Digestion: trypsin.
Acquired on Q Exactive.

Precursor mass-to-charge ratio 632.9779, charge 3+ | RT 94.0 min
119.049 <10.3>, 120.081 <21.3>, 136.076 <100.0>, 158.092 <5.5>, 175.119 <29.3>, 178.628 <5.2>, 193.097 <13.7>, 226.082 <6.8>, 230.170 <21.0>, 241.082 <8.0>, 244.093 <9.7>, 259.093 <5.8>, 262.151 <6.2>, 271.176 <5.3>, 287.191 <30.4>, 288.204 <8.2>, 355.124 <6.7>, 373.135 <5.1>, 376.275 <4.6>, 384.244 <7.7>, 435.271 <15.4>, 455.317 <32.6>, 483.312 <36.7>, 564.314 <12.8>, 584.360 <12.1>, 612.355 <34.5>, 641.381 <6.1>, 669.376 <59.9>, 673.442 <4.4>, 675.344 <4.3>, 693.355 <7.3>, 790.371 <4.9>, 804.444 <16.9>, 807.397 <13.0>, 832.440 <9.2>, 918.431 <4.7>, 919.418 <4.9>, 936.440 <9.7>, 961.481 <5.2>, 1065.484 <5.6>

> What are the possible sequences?
(tmt)-GPVEGYEENEEFLR - 99%

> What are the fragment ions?
| m/z | ion |
|---|---|
| 175.119 | y1 |
| 288.204 | y2 |
| 435.271 | y3 |
| 564.314 | y4 |
| 693.355 | y5 |
| 807.397 | y6 |
| 936.440 | y7 |
| 1065.484 | y8 |
| 287.191 | b1 |
| 384.244 | b2 |
| 483.312 | b3 |
| 612.355 | b4 |
| 669.376 | b5 |
| 832.440 | b6 |
| 961.481 | b7 |
| 158.092 | y1-NH3 |
| 271.176 | y2-NH3 |
| 675.344 | y5-H2O |
| 790.371 | y6-NH3 |
| 918.431 | y7-H2O |
| 919.418 | y7-NH3 |
| 455.317 | a3 |
| 584.360 | a4 |
| 641.381 | a5 |
| 804.444 | a6 |
| 226.082 | int(EN-H2O) |
| 241.082 | int(EE-H2O) |
| 244.093 | int(EN) |
| 259.093 | int(EE) |
| 355.124 | int(EEN-H2O) |
| 373.135 | int(EEN) |
| 120.081 | immonium F |
| 136.076 | immonium Y |
| 230.170 | whole tag |

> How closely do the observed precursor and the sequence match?
Since the calculated m/z is 632.9774, the error works out to +0.8 ppm.